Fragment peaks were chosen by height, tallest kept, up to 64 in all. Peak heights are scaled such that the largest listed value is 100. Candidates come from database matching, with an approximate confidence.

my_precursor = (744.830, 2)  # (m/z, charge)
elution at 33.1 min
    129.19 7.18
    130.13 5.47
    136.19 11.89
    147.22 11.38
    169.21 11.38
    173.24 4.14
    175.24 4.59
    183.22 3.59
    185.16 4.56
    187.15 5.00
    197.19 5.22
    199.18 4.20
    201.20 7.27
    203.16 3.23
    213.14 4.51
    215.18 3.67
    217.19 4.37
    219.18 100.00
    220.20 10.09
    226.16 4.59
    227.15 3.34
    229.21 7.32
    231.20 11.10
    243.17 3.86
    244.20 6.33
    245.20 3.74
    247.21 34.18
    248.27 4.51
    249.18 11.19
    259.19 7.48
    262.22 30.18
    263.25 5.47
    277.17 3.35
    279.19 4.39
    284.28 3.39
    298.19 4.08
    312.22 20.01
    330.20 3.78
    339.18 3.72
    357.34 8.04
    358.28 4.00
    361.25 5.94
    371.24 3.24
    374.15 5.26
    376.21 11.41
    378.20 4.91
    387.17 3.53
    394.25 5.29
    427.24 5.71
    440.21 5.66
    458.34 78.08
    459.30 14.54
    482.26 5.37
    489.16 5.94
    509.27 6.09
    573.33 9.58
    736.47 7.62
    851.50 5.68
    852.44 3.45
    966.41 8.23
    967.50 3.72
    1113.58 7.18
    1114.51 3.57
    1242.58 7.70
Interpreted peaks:
  147.22 y1 +K
  262.22 y2 +D
  361.25 y3 +V
  458.34 y4 +P
  573.33 y5 +D
  851.50 y7 +DY
  966.41 y8 +D
  1113.58 y9 +F
  1242.58 y10 +E
  247.21 b2 +FV
  376.21 b3 +E
  129.19 y1-H2O
  244.20 y2-H2O
  229.21 b2-H2O
  219.18 a2
  136.19 Imm-Y
  459.30 y4 iso1
  852.44 y7 iso1
  967.50 y8 iso1
  1114.51 y9 iso1
Putative IDs:
- FVEFDDYDPVDK | 99%
Monoisotopic mass: 1487.6456 Da
Bond coverage: 9 of 11
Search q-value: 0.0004
Source protein: Heterogeneous nuclear ribonucleoprotein A1, A2/B1 homolog isoform X1 (552027, A0A7M7GPH2)
Residues: 153-164
Order not shown by the fragments: F1-V2, D6-Y7

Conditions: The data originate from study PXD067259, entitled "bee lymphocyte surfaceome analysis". The sample originates from Apis mellifera. Recorded for this sample: material: hemocytes; extract: cell-surface tryptic shaving peptides. Enzyme used for proteolysis: trypsin. Instrument = Orbitrap Exploris 240; fragmentation = HCD. MS2 resolution: low (0.5 m/z tolerance).